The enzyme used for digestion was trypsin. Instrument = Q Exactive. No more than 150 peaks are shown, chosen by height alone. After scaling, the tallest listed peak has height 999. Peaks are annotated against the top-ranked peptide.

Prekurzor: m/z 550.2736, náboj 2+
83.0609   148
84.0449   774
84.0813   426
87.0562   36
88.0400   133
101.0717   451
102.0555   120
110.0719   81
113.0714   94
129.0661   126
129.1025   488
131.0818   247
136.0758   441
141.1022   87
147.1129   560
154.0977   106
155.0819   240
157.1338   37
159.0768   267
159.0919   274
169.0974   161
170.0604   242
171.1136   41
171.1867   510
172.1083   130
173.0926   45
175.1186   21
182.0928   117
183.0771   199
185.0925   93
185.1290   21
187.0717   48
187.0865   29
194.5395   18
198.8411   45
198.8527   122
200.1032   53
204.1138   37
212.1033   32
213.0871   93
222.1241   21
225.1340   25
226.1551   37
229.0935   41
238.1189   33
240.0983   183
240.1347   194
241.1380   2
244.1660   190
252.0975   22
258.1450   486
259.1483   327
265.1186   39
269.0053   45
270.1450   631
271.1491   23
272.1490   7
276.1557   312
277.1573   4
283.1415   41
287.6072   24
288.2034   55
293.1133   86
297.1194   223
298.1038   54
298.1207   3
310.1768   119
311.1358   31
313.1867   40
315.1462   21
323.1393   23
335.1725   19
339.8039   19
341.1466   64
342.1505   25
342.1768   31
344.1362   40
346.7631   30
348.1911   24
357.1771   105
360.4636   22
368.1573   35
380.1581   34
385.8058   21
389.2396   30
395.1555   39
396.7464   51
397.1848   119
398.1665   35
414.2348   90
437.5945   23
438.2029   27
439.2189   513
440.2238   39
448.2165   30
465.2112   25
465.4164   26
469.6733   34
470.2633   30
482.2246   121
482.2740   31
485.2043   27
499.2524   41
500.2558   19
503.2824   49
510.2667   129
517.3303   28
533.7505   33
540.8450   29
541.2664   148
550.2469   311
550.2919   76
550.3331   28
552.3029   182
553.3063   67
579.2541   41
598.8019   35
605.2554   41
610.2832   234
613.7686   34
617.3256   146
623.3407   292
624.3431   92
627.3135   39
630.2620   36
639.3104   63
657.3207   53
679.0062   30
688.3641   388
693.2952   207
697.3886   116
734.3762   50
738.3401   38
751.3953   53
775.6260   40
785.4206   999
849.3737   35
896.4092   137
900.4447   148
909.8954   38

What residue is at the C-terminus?
Residue: lysine (K).

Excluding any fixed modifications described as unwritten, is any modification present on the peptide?
Negative.

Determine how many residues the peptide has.
Length: 10 residues.

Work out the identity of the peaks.
147.1129 y1 +K, 276.1557 y2 +E, 389.2396 y3 +I, 503.2824 y4 +N, 617.3256 y5 +N, 688.3641 y6 +A, 785.4206 y7 +P, 900.4447 y8 +D, 200.1032 b2 +QA, 129.1025 y1-18, 258.1450 y2-18, 182.0928 b2-18, 183.0771 b2-17, 297.1194 b3-18, 298.1038 b3-17, 395.1555 b4-17, 465.2112 b5-18, 579.2541 b6-18, 693.2952 b7-18, 101.0717 a1, 172.1083 a2, 541.2664 prec-18^2+, 283.1415 internal-PAN, 342.1768 internal-NNI, 357.1771 internal-NIE, 397.1848 internal-PANN, 398.1665 internal-DPAN, 510.2667 internal-PANNI, 639.3104 internal-PANNIE, 84.0449 immonium E-18, 84.0813 immonium K-17, 87.0562 immonium N, 88.0400 immonium D, 102.0555 immonium E, 277.1573 y2 iso1, 298.1207 b3-18 iso1

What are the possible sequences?
QADPANNIEK, secure, 99%

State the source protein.
Prolyl oligopeptidase family serine peptidase (FUT82_14215, A0A0B7GV30, Treponema phagedenis), residues 180 to 189.